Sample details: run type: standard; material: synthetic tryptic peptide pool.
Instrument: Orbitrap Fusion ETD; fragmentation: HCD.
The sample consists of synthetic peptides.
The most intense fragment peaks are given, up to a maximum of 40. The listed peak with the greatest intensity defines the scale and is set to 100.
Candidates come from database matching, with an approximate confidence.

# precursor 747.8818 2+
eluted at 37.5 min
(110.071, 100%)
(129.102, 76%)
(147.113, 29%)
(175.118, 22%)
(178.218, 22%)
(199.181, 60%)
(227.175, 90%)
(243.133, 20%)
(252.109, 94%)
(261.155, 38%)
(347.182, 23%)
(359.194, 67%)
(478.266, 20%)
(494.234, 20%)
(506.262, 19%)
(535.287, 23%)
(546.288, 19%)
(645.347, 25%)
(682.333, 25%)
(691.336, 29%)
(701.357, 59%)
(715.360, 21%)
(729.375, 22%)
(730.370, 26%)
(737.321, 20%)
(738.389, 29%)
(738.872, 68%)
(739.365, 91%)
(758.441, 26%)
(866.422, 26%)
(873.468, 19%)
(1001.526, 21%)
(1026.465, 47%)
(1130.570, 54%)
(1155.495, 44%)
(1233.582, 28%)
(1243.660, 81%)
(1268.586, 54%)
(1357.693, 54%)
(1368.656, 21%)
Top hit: HNLEQDLVREEL, probability 0.99
Calculated mass: 1493.7474 Da
Error: +1.1 ppm
Intensity explained: 45%
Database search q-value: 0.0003
Measured neutral mass: 1493.749 Da
Cleavage: one end was not made by the enzyme
Peak labels: y4 at 546.288 | y6 at 758.441 | y7 at 873.468 | y8 at 1001.526 | y9 at 1130.570 | y10 at 1243.660 | y11 at 1357.693 | b2 at 252.109 | b4 at 494.234 | b6 at 737.321 | b11++ at 682.333 | y2-H2O at 243.133 | b3-H2O at 347.182 | p-H2O++ at 738.872 | p-NH3++ at 739.365 | imm H at 110.071